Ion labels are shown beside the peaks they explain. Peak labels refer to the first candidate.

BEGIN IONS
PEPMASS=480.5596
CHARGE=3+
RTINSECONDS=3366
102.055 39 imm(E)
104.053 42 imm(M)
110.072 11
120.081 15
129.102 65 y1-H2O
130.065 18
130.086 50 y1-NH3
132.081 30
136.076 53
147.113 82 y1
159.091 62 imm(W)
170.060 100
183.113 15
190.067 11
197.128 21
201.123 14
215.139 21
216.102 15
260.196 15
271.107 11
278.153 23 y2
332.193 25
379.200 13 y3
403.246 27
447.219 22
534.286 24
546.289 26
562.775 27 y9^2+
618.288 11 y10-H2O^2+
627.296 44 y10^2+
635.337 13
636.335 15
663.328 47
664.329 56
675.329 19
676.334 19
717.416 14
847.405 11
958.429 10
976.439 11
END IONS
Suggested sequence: WEMERTDITMK
Chance of being right: 99%
Other contenders: none in contention
Modified residues: none
Monoisotopic mass: 1438.6585 Da
Mass error: -1.0 ppm
Bonds covered: 5 of 10
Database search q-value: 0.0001
Probable second peptide in the scan: RFVMEVEVDGQK [z=3] - y3 = 332.193 | b3 = 403.246 | y4 = 447.219 | b4 = 534.286 | y5 = 546.289 | b5 = 663.328 | y6 = 675.329

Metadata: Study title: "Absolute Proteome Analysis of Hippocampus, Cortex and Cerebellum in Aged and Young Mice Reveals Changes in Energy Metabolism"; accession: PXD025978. The origin of the sample is Mus musculus. The sample: strain: C57BL/10J; extract: SDS lysate, MED FASP LysC and trypsin digest. Digestion: trypsin. Precursors were fragmented using HCD; instrument: Q Exactive HF.